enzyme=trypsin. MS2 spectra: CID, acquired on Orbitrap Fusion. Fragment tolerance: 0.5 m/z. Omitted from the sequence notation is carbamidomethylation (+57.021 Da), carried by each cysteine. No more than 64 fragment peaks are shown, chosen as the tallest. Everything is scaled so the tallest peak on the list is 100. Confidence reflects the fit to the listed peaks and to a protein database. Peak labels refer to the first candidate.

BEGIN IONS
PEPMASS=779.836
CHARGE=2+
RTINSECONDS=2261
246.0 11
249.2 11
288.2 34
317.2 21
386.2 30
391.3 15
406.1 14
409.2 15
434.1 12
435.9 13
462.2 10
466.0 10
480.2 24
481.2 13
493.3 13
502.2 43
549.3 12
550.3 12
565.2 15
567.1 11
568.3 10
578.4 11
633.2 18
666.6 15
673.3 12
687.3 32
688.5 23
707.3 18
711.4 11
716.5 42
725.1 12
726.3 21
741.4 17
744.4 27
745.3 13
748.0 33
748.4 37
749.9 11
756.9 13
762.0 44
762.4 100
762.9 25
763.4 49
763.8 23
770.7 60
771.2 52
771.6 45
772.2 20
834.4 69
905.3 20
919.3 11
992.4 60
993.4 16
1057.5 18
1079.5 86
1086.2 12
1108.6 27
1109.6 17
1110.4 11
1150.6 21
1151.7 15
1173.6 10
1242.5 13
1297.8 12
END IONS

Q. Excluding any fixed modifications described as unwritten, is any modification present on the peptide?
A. Yes, list oxidation on M8.

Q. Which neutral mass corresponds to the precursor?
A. Result 1557.657 Da; calc: (m/z − 1.00728) × 2.

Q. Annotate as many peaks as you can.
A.
  246.0 y2
  317.2 y3
  409.2 b3
  462.2 b4-H2O
  480.2 b4
  502.2 y5
  549.3 b5-H2O
  687.3 y7
  707.3 b7-H2O
  770.7 precursor-H2O²⁺
  834.4 y8
  905.3 y9
  992.4 y10
  993.4 y10 13C
  1057.5 b10
  1079.5 y11
  1150.6 y12
  1151.7 y12 13C
  1242.5 b12

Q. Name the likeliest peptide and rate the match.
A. CTFASSAM(+15.99)GQANAAR 99%

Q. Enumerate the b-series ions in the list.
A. b3, b4, b10 and b12.